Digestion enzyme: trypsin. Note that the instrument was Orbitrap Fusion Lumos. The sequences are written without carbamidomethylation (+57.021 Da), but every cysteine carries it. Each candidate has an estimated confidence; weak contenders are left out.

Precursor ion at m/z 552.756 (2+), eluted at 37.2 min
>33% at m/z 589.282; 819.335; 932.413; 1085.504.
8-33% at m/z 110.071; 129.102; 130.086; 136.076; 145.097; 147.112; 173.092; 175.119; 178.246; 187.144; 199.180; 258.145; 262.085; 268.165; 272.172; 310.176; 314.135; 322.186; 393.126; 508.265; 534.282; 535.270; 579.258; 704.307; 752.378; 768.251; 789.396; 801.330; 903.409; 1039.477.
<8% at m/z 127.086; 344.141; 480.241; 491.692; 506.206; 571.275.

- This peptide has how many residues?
  The peptide is 10 residues long.

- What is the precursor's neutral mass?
  M = (m/z − 1.00728) × 2 = 1103.497 Da.

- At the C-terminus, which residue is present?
  Lysine, i.e. K.

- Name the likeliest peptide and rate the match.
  {"ATIDDPTDEK": "99%"}

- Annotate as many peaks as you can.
  y1 147.112
y5 589.282
y6 704.307
y7 819.335
y8 932.413
b2 173.092
y1-H2O 129.102
y1-NH3 130.086
y2-H2O 258.145
y5-H2O 571.275
y6-NH3++ 344.141
y7-H2O 801.330
b3-H2O 268.165
a2 145.097
DPT internal 314.135